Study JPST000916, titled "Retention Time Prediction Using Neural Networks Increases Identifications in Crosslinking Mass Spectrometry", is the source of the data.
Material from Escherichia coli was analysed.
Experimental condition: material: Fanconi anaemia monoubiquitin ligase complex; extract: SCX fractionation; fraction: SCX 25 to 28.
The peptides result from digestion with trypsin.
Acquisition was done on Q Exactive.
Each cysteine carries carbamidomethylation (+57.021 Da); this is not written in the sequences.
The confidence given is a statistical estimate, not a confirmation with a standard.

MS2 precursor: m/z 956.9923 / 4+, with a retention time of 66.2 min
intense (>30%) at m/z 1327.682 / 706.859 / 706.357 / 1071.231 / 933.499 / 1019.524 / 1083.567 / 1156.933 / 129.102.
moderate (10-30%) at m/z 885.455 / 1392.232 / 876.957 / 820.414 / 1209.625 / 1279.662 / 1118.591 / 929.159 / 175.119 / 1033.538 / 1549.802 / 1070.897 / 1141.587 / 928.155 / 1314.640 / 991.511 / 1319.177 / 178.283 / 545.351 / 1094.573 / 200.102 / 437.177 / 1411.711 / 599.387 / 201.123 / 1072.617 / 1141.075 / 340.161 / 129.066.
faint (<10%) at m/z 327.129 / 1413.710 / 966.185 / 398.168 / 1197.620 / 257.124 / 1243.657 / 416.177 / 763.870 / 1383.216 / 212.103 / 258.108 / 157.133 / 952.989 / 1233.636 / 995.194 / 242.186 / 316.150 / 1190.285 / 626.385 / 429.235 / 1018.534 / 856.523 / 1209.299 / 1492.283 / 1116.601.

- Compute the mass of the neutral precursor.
  Applying (m/z − 1.00728) × 4 yields 3823.940 Da.

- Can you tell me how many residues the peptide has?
  The peptide has 36 residues.

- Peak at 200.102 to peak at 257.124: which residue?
  Observed difference: 57.022. Matching residue: glycine (G). Residue mass: 57.021.

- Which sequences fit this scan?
  AGAGTDAAIDSLKPYLDKGDIIIDGGNTFFQDTIRR
Confidence: 0.99

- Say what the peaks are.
  129.066 b2
175.119 y1
200.102 b3
201.123 int(SL)
242.186 int(LK)
257.124 b4
258.108 int(DAA)
316.150 int(IDS)
340.161 b5-H2O
416.177 int(DKGD)
429.235 int(IDSL)
545.351 y4
706.357 y12++
706.859 y12++ 13C
763.870 y13++
820.414 y14++
876.957 y15++
885.455 y23+++
928.155 y24+++
933.499 y16++
1019.524 y18++
1070.897 y28+++
1071.231 y28+++ 13C
1083.567 y19++
1094.573 y29+++
1141.075 y20++
1141.587 b23-NH3++
1190.285 y32+++
1197.620 y21++
1209.299 y33+++
1209.625 y33+++ 13C
1279.662 y10-H2O
1319.177 y23-NH3++
1327.682 y23++
1383.216 y24-NH3++
1411.711 y12
1413.710 b15-H2O

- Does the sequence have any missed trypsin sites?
  The peptide has 2, after K18 and R35.

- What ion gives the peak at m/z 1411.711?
  The ion observed at m/z 1411.711 is y12. It represents the last 12 residues (GGNTFFQDTIRR), charge 1+.

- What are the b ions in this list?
  b2, b3 and b4.